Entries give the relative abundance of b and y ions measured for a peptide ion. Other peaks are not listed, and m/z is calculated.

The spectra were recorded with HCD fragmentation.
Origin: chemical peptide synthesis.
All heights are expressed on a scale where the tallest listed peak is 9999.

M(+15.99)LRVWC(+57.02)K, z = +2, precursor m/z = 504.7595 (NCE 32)
[702.3755,9999] (b5),
[307.1435,8700] (y2),
[147.1128,7402] (y1),
[862.4062,4199] (b6),
[516.2963,3798] (b4),
[493.2228,1999] (y3),
[417.2278,1899] (b3),
[748.3923,1899] (y5),
[351.6914,1600] (b5 2+),
[592.2912,1200] (y4),
[431.2418,1000] (y6 2+),
[431.7068,600] (b6 2+),
[861.4764,600] (y6),
[261.1267,500] (b2),
[374.6998,200] (y5 2+)

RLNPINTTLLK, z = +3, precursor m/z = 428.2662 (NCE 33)
[384.2354,9999] (b3),
[689.4192,1899] (y6),
[147.1128,700] (y1),
[260.1969,600] (y2),
[481.2881,400] (b4),
[270.1924,300] (b2),
[373.2809,300] (y3),
[474.3286,300] (y4),
[575.3763,300] (y5),
[594.3722,200] (b5)

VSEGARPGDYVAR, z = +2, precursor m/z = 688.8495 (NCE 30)
[508.2878,9999] (y4),
[869.4112,9101] (b9),
[531.2780,7797] (y10 2+),
[777.3890,5297] (y7),
[680.3362,4799] (y6),
[175.1190,3701] (y1),
[1202.5801,2400] (b12),
[600.3100,2300] (b6),
[1032.4745,1200] (b10),
[1131.5430,1100] (b11),
[639.3153,700] (y12 2+),
[595.7993,600] (y11 2+),
[187.1077,400] (b2),
[502.7672,300] (y9 2+),
[566.2751,300] (b11 2+),
[246.1561,200] (y2),
[444.2089,200] (b5),
[516.7409,200] (b10 2+),
[601.7936,100] (b12 2+)

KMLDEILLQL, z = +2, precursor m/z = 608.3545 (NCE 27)
[843.4645,9999] (b7),
[956.5663,6899] (y8),
[730.3804,3701] (b6),
[260.1605,2800] (y2),
[1084.6071,1700] (b9),
[422.2359,1400] (b7 2+),
[132.1019,900] (y1),
[373.2445,900] (y3),
[617.2963,600] (b5),
[486.3286,400] (y4),
[488.2537,300] (b4),
[542.8072,300] (b9 2+),
[365.6938,200] (b6 2+)

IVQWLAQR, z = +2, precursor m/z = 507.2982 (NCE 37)
[801.4366,9999] (y6),
[673.3780,9599] (y5),
[487.2987,6201] (y4),
[374.2146,5097] (y3),
[175.1190,2900] (y1),
[213.1598,2199] (b2),
[900.5050,2199] (y7),
[303.1775,1500] (y2),
[341.2183,1200] (b3),
[527.2977,200] (b4),
[244.1530,100] (y4 2+)

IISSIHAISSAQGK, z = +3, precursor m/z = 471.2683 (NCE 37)
[761.4152,9999] (y8),
[204.1343,9101] (y2),
[449.7407,8300] (y9 2+),
[690.3781,7997] (y7),
[577.2940,7597] (y6),
[898.4741,5000] (y9),
[332.1928,3300] (y3),
[147.1128,2700] (y1),
[490.2620,2600] (y5),
[227.1754,2400] (b2),
[403.2299,2199] (y4),
[593.3148,2199] (y12 2+),
[722.4196,800] (b7),
[649.8568,600] (y13 2+),
[506.2827,400] (y10 2+),
[1185.6222,300] (y12),
[289.1506,200] (y6 2+),
[326.1949,200] (b6 2+)

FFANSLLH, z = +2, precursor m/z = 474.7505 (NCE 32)
[156.0768,9999] (y1),
[654.3569,9501] (y6),
[269.1608,5698] (y2),
[295.1441,3501] (b2),
[583.3198,3100] (y5),
[801.4254,2700] (y7),
[469.2769,1700] (y4),
[382.2449,900] (y3),
[401.2163,500] (y7 2+),
[366.1812,400] (b3)

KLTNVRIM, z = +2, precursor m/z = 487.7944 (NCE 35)
[733.4025,9999] (y6),
[846.4866,6042] (y7),
[632.3549,1771] (y5),
[242.1863,1146] (b2),
[150.0583,729] (y1),
[518.3119,625] (y4),
[419.2435,521] (y3),
[356.7269,312] (b6 2+),
[263.1424,208] (y2),
[556.3453,208] (b5),
[343.2340,104] (b3),
[413.2689,104] (b7 2+),
[457.2769,104] (b4)

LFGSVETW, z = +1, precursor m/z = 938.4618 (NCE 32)
[306.1448,9999] (y2),
[261.1598,8954] (b2),
[205.0972,7323] (y1),
[318.1812,5117] (b3),
[405.2133,5000] (b4),
[504.2816,1976] (b5),
[534.2559,1279] (y4),
[734.3719,1279] (b7),
[633.3243,1163] (b6),
[435.1874,1047] (y3),
[621.2878,930] (y5)

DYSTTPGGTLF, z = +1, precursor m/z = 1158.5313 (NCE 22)
[591.3137,9999] (y6),
[692.3614,900] (y7),
[880.3683,600] (b9),
[993.4524,600] (b10),
[568.2249,300] (b5),
[793.4091,300] (y8),
[779.3206,200] (b8)